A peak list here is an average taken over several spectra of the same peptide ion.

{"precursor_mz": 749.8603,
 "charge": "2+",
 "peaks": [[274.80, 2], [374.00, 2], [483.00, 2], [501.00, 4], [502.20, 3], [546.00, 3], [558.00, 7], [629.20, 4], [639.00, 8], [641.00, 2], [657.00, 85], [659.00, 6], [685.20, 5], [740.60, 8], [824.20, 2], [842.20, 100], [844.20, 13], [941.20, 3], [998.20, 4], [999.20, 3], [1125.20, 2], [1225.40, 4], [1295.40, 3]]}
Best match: (+42.01)-SDQQGVPDQQVAGK
Reliability: 0.99
Order not shown by the fragments: D2-Q4, P7-Q10, G13-K14
Explained peaks: 842.20 y8 | 657.00 b6 | 740.60 p-H2O++ | 639.00 b6-H2O | 558.00 b5 | 685.20 y13++ | 998.20 y10 | 629.20 a6 | 501.00 b4 | 999.20 y10 M+1 | 941.20 y9 | 1295.40 b12 | 1125.20 b10 | 274.80 y3 | 374.00 y4 | 824.20 y8-H2O | 483.00 b4-H2O

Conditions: Source organism: Danio rerio. The spectra were recorded with CID fragmentation. MS2 resolution: low (0.5 m/z tolerance).